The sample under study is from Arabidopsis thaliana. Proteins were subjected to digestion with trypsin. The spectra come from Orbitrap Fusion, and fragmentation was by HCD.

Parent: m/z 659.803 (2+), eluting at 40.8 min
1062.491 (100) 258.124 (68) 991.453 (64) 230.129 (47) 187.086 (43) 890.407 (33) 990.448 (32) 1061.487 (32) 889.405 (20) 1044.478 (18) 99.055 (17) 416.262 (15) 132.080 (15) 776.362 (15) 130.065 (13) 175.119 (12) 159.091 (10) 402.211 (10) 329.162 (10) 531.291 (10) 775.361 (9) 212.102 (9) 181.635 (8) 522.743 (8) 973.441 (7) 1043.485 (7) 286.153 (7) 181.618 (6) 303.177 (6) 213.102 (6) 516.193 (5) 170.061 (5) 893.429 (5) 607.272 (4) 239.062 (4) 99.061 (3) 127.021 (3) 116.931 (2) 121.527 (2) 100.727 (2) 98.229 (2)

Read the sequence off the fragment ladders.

The precursor has m/z 659.803 and charge 2+, which gives a neutral mass of 1317.591 Da.

y-ion ladder, read starting at the C-terminus, from H2O plus a proton (19.018):
y1 175.119: +156.101 = R
y2 303.177: +128.058 = Q
y3 416.262: +113.085 = L/I
y4 531.291: +115.029 = D
y6 775.361: +244.070 = maybe D + E, or M(+15.99) + P; order not shown
y7 889.405: +114.044 = N
y8 990.448: +101.043 = T
y9 1061.487: +71.039 = A
Last y -> MH+ (whole peptide): 257.11 = maybe A + W, or E + Q; order not shown

b fragments, read from the N-terminus, starting with one proton (1.007):
b2 258.124: +257.117 = maybe A + W, or E + Q; order not shown
b3 329.162: +71.038 = A

Combined: {257.117}ATN{244.070}DLQR. These steps give only the mass of each gap. Read L as L or I.

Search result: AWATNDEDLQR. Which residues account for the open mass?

257.117 = AW (calculated 257.116)
244.070 = DE (calculated 244.070)
Whole peptide: calculated 1317.595 Da, measured 1317.591.

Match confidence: secure
What each peak is: 159.091 (imm(W)), 175.119 (y1), 230.129 (a2), 258.124 (b2), 286.153 (y2-NH3), 303.177 (y2), 329.162 (b3), 416.262 (y3), 522.743 (y9-NH3^2+), 531.291 (y4), 775.361 (y6), 889.405 (y7), 990.448 (y8), 1043.485 (y9-H2O), 1061.487 (y9)